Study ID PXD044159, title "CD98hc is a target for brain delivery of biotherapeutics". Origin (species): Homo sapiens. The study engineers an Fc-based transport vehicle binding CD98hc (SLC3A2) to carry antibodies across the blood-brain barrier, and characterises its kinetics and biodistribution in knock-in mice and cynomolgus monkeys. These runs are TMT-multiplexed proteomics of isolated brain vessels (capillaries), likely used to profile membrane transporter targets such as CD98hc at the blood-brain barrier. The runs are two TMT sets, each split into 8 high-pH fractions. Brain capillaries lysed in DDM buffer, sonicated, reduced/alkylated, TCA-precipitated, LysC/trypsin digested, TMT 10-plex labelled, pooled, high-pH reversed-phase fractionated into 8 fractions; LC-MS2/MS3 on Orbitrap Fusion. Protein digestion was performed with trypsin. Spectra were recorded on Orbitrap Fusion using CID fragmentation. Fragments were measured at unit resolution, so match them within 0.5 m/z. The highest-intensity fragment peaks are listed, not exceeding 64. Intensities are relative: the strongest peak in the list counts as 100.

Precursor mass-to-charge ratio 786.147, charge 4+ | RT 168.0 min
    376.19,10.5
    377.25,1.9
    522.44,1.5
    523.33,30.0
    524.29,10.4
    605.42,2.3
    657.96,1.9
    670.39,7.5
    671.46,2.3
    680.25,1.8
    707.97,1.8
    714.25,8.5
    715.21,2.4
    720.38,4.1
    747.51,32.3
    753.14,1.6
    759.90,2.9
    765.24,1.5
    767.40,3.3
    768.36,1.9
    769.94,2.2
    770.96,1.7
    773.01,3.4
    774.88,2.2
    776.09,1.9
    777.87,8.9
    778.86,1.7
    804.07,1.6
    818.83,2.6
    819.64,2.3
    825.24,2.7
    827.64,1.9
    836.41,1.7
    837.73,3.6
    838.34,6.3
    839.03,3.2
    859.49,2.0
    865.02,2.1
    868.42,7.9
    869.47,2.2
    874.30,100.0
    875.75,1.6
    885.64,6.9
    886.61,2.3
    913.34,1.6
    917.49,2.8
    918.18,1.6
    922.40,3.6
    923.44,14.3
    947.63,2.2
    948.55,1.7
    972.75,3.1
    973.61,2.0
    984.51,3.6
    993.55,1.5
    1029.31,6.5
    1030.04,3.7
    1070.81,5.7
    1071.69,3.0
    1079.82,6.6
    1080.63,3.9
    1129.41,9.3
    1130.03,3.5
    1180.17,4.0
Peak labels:
376.19 y1 +K[+229.1629]
523.33 y2 +F
670.39 y3 +F
984.51 y6 +VTN
759.90 b13^2
1129.41 b20^2
767.40 y4-17
868.42 y5-17
377.25 y1 isotope
524.29 y2 isotope
671.46 y3 isotope
768.36 y4-17 isotope
869.47 y5-17 isotope
Ranking:
1) [+229.1629]-ASSGDDAC[+57.0215]SFSGFRPATLTVTNFFK[+229.1629] [99%]
Modifications: a TMT 6/10/11-plex tag on the N-terminus, carbamidomethylation on C8 and a TMT 6/10/11-plex tag on K25 | Elemental formula: C134[13C]8H215N33[15N]2O43S | Bonds covered: 6 of 24 | Organism: Homo sapiens | Observed mass: 3140.559 Da | Residues whose order the peaks leave open: A1-F13, R14-T19, T21-N22